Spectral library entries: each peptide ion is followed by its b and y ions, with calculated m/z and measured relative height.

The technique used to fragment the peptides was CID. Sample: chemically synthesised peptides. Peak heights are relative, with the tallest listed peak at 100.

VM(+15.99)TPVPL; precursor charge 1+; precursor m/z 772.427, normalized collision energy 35
229.155 9 y2
247.111 3 b2
348.159 9 b3
425.276 26 y4
445.212 3 b4
526.324 100 y5
544.280 88 b5
641.333 14 b6
673.359 2 y6

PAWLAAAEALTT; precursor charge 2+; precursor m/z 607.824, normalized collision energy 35
221.113 21 y2
355.176 14 b3
405.234 21 y4
468.261 29 b4
534.277 71 y5
539.298 50 b5
676.351 21 y7
681.372 79 b7
747.388 14 y8
810.414 64 b8
860.472 14 y9
881.452 29 b9
994.536 100 b10
1095.583 21 b11

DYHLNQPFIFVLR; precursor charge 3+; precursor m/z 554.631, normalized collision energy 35
175.119 2 y1
267.674 3 y4²⁺
288.203 6 y2
322.145 1 b5²⁺
324.216 3 y5²⁺
386.175 13 b6²⁺
387.271 22 y3
416.156 1 b3
434.701 11 b7²⁺
446.276 44 y7²⁺
529.241 2 b4
534.340 100 y4
564.777 58 b9²⁺
623.869 3 y10²⁺
638.311 9 b10²⁺
643.283 6 b5
647.424 87 y5
687.846 4 b11²⁺
692.398 1 y11²⁺
744.388 4 b12²⁺
771.342 40 b6
773.930 1 y12²⁺
794.492 10 y6
891.545 16 y7
1015.463 13 b8
1128.547 3 b9